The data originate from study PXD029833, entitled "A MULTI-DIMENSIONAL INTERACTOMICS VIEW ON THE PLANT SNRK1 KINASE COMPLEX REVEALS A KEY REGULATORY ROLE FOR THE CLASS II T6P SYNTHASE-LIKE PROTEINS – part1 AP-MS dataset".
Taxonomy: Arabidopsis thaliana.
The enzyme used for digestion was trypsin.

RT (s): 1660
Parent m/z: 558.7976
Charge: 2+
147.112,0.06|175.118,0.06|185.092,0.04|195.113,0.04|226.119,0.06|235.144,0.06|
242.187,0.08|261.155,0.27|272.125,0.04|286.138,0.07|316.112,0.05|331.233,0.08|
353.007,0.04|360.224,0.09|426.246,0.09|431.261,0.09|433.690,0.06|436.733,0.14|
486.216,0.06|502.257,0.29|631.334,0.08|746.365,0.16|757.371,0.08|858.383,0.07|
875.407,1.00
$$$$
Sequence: LKEDAEAVNK, 0.99
Formula: C47H81N13O18; Calculated monoisotopic mass: 1115.5823 Da; Intensity explained: 75%; Bonds covered: 8 of 9; Precursor neutral mass: 1115.581 Da
Labelled peaks: y1 = 147.11 | b2 = 242.19 | y2 = 261.16 | int AEA = 272.13 | int EDA = 316.11 | y3 = 360.22 | y4 = 431.26 | y9++ = 502.26 | y6 = 631.33 | y7 = 746.37 | b7 = 757.37 | y8-NH3 = 858.38 | y8 = 875.41